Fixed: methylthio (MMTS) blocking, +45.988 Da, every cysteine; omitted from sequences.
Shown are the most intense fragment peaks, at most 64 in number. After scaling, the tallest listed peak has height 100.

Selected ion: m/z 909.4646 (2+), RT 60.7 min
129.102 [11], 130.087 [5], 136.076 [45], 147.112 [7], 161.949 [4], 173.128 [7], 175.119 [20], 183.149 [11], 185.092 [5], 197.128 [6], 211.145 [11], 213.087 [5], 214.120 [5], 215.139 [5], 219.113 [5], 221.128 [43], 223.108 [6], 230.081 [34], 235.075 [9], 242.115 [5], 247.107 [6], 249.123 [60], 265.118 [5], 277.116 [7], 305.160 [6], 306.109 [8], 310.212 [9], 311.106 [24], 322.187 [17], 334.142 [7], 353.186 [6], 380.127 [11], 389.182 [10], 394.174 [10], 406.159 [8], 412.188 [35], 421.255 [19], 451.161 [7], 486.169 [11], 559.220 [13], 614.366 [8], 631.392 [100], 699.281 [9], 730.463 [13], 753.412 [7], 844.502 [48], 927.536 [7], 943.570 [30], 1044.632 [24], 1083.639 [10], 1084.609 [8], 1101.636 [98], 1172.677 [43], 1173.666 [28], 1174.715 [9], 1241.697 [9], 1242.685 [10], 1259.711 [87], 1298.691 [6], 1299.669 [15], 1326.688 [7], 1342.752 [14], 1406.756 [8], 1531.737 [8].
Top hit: TFYM(ox)SAGTVNVPIVFR, secure, 99%
Modifications: oxidation on M4
Elemental formula: C84H128N20O23S
Theoretical neutral mass: 1816.9182 Da
Mass error: -1.9 ppm
Protein match: Pyruvate dehydrogenase E1 component subunit beta (LOC103507242, A0A3Q0INT3)
Position in protein: 123-138
Species: Diaphorina citri
Order not fixed by the main ion series: T1-F2, G7-T8, P12-I13
Identified fragments:
| m/z | ion |
|---|---|
| 136.076 | imm(Y) |
| 175.119 | y1 |
| 183.149 | int(PI-CO) |
| 197.128 | int(VP) |
| 211.145 | int(PI) |
| 214.120 | int(VN) |
| 221.128 | a2 |
| 235.075 | int(M(ox)S) |
| 249.123 | b2 |
| 305.160 | y2-NH3 |
| 306.109 | int(M(ox)SA) |
| 310.212 | int(VPI) |
| 311.106 | int(YM(ox)) |
| 322.187 | y2 |
| 394.174 | b3-H2O |
| 412.188 | b3 |
| 421.255 | y3 |
| 559.220 | b4 |
| 614.366 | y5-NH3 |
| 631.392 | y5 |
| 699.281 | b6-H2O |
| 730.463 | y6 |
| 844.502 | y7 |
| 943.570 | y8 |
| 1083.639 | y10-H2O |
| 1084.609 | y10-NH3 |
| 1101.636 | y10 |
| 1172.677 | y11 |
| 1241.697 | y12-H2O |
| 1242.685 | y12-NH3 |
| 1259.711 | y12 |
| 1342.752 | y13-CH4SO |
| 1406.756 | y13 |

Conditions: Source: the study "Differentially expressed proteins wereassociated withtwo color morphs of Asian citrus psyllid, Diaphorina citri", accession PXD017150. Source species: Diaphorina citri. Whole psyllids cryoground, TCA/acetone precipitation, urea/TEAB resuspension, DTT reduction, MMTS alkylation, trypsin digestion, MCX SPE cleanup; LC-MS/MS on a Q Exactive. Enzymatic digestion was performed using trypsin. The mass spectrometer was Q Exactive.